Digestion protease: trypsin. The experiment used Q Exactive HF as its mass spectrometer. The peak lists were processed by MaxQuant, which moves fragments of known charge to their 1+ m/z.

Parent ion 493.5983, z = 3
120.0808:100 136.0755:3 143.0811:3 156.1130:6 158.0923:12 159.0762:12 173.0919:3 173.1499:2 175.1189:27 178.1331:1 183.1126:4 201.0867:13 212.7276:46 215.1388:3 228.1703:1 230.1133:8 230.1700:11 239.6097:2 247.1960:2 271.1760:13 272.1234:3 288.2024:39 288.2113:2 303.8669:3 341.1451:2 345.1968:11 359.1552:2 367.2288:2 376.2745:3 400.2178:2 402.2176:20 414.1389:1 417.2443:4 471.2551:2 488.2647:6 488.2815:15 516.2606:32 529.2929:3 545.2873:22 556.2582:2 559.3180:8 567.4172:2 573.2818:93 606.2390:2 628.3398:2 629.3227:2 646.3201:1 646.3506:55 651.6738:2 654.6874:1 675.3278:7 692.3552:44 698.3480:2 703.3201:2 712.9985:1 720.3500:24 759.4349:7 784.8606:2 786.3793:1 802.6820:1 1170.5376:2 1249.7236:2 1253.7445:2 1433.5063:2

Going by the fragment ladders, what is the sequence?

The precursor is at m/z 493.5983, its charge is 3+, and its neutral mass is 1477.773 Da.

Beginning at water plus a proton (19.018), read the y ions from the C-terminus:
y1 175.1189: +156.1011 = R
y2 288.2024: +113.0835 = L/I
y3 417.2443: +129.0419 = E
y4 488.2815: +71.0372 = A
y5 559.3180: +71.0365 = A
y6 646.3506: +87.0326 = S
y7 759.4349: +113.0843 = L/I
Gap between the last y ion and the whole peptide (MH+): 719.35 = residues left unassigned

b series (read from the N-terminus; start 1.007, a proton):
b1 345.1968: +344.1895 = D with the terminal +229.16
b2 402.2176: +57.0208 = G
b3 516.2606: +114.0430 = N
b4 573.2818: +57.0212 = G
b5 720.3500: +147.0682 = F

Record: peptide (tmt)-DGNGFISAAELR, matched; mass 1477.773 Da, calculated. The ladders do not distinguish L from I.

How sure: high
Annotated peaks: 175.1189 (y1 +R); 288.2024 (y2 +L); 417.2443 (y3 +E); 488.2815 (y4 +A); 559.3180 (y5 +A); 646.3506 (y6 +S); 759.4349 (y7 +I); 345.1968 (b1 +(tmt)-D); 402.2176 (b2 +G); 516.2606 (b3 +N); 573.2818 (b4 +G); 720.3500 (b5 +F); 158.0923 (y1-NH3); 271.1760 (y2-NH3); 400.2178 (y3-NH3); 471.2551 (y4-NH3); 628.3398 (y6-H2O); 629.3227 (y6-NH3); 556.2582 (b4-NH3); 703.3201 (b5-NH3); 488.2647 (a3); 545.2873 (a4); 692.3552 (a5); 143.0811 (internal AA); 159.0762 (internal SA); 173.0919 (internal AE-CO); 201.0867 (internal AE); 230.1133 (internal SAA); 272.1234 (internal AAE); 359.1552 (internal SAAE); 120.0808 (Imm-F); 230.1700 (whole tag)